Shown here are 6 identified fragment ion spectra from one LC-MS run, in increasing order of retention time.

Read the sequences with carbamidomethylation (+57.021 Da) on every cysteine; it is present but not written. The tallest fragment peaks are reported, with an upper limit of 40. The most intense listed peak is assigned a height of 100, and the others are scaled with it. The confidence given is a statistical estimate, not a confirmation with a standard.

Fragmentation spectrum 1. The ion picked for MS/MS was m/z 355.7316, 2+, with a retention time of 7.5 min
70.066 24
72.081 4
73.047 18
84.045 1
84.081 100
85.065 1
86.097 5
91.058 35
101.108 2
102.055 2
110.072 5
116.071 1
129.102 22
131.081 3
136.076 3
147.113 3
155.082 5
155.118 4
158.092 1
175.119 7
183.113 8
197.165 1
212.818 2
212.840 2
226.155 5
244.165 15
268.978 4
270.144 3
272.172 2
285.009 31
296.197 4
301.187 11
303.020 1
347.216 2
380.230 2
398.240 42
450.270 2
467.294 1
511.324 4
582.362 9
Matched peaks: 147.113 is y1 +K | 244.165 is y2 +P | 301.187 is y3 +G | 398.240 is y4 +P | 511.324 is y5 +L | 582.362 is y6 +A | 467.294 is b5 | 129.102 is y1-18 | 226.155 is y2-18 | 380.230 is y4-18 | 183.113 is b2-17 | 296.197 is b3-17 | 450.270 is b5-17 | 101.108 is a1 | 347.216 is parent-17^2 | 70.066 is immonium P | 84.081 is immonium K-17 | 86.097 is immonium L/I
Proposed sequence: KALPGPK
Match probability: 99%
Not ruled out: n/a
Precursor mass error: -0.0 ppm

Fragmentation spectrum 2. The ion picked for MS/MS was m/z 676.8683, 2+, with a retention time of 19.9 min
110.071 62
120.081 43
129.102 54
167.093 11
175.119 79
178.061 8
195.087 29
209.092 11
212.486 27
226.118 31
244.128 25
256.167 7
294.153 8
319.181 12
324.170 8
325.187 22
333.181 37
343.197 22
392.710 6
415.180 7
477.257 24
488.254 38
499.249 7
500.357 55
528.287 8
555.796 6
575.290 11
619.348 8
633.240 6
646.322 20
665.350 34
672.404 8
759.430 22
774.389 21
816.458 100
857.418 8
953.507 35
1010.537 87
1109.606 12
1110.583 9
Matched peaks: 175.119 is y1 +R | 500.357 is y4 +LIV | 672.404 is y6 +GD | 759.430 is y7 +S | 816.458 is y8 +G | 953.507 is y9 +H | 477.257 is y9^2 | 1010.537 is y10 +G | 1109.606 is y11 +V | 619.348 is y12^2 +K | 244.128 is b2 +DK | 343.197 is b3 +V | 226.118 is b2-18 | 325.187 is b3-18 | 167.093 is int GH-28 | 195.087 is int GH | 294.153 is int VGH | 110.071 is immonium H
Proposed sequence: DKVGHGSGDLIVR
Match probability: 99%
Not ruled out: n/a
Precursor mass error: +0.9 ppm

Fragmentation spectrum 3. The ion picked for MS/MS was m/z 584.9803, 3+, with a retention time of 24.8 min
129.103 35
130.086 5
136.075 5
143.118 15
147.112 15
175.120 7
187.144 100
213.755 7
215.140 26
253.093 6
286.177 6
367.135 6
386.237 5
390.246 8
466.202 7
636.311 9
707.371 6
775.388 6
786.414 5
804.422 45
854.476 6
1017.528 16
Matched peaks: 147.112 is y1 +K | 390.246 is y3 +RS | 707.371 is y6 +TTD | 804.422 is y7 +P | 1017.528 is y9 +NV | 215.140 is b2 +TL | 286.177 is b3 +A | 129.103 is y1-18 | 130.086 is y1-17 | 786.414 is y7-18 | 187.144 is a2 | 253.093 is int DH | 367.135 is int DHN | 466.202 is int VDHN
Proposed sequence: TLAVVDHNVPTTDRSK
Match probability: 90%
Not ruled out: n/a
Precursor mass error: +1.4 ppm

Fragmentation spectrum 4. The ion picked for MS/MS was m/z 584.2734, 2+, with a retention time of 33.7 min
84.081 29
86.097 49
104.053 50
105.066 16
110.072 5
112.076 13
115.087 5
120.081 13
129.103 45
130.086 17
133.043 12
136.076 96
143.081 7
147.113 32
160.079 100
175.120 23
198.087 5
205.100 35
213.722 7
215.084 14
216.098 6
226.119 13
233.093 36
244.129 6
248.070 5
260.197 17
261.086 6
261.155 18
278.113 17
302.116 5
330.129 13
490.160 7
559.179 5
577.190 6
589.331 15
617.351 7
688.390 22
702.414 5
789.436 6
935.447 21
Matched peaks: 147.113 is y1 +K | 260.197 is y2 +L | 617.351 is y5 +EEV | 688.390 is y6 +A | 935.447 is y8 +SC | 233.093 is b2 +MT | 129.103 is y1-18 | 130.086 is y1-17 | 215.084 is b2-18 | 302.116 is b3-18 | 205.100 is a2 | 330.129 is int AEE | 490.160 is int CAEE | 84.081 is immonium K-17 | 86.097 is immonium L/I | 104.053 is immonium M | 133.043 is immonium C(cam)
Proposed sequence: MTSCAEEVLK
Match probability: 99%
Not ruled out: n/a
Precursor mass error: +0.9 ppm

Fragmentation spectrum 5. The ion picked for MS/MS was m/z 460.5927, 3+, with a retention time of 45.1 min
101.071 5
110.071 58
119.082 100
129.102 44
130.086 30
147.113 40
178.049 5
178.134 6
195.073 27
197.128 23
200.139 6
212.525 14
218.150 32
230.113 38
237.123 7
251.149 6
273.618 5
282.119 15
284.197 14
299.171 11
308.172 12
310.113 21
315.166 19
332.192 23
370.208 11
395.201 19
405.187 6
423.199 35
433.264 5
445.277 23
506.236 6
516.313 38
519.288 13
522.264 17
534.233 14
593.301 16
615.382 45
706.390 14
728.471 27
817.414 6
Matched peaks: 147.113 is y1 +K | 218.150 is y2 +A | 332.192 is y3 +N | 445.277 is y4 +L | 516.313 is y5 +A | 615.382 is y6 +V | 728.471 is y7 +L | 433.264 is y8^2 +H | 519.288 is y10^2 +DG | 230.113 is b2 +TQ | 129.102 is y1-18 | 130.086 is y1-17 | 200.139 is y2-18 | 315.166 is y3-17 | 251.149 is int HL | 284.197 is int LVA | 299.171 is int ALN | 308.172 is int GHL | 310.113 is int DGH | 370.208 is int ALNA | 423.199 is int LDGH | 101.071 is immonium Q | 110.071 is immonium H
Proposed sequence: TQLDGHLVALNAK
Match probability: 99%
Not ruled out: n/a
Precursor mass error: -0.4 ppm

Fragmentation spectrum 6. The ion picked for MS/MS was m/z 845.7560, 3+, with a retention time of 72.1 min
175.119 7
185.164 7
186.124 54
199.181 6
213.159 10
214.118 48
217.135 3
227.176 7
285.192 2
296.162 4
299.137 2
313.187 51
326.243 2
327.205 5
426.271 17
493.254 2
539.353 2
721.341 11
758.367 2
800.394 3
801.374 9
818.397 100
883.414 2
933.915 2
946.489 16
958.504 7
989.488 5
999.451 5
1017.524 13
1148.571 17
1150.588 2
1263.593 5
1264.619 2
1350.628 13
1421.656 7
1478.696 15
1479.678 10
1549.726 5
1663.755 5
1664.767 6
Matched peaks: 175.119 is y1 +R | 493.254 is y4 +GFN | 721.341 is y6 +PM | 818.397 is y7 +P | 946.489 is y8 +K | 1017.524 is y9 +A | 1148.571 is y10 +M | 1263.593 is y11 +D | 1350.628 is y12 +S | 1421.656 is y13 +A | 1478.696 is y14 +G | 1549.726 is y15 +A | 1663.755 is y16 +N | 214.118 is b2 +NV | 313.187 is b3 +V | 426.271 is b4 +L | 539.353 is b5 +I | 801.374 is y7-17 | 296.162 is b3-17 | 186.124 is a2 | 285.192 is a3 | 185.164 is int VL-28 | 199.181 is int LI-28 | 213.159 is int VL | 227.176 is int LI | 326.243 is int VLI | 1664.767 is y16+i
Proposed sequence: NVVLIMTTNAGASDMAKPPMGFNR
Match probability: 99%
Not ruled out: n/a
Precursor mass error: +0.7 ppm

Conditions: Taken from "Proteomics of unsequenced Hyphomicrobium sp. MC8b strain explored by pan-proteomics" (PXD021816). The origin of the sample is Hyphomicrobium sp. MC8b. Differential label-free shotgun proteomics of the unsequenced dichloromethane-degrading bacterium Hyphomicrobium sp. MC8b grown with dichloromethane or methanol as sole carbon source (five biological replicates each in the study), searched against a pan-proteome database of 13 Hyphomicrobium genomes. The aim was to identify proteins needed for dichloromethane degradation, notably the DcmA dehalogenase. For digestion, trypsin was used. Source instrument: Q Exactive HF.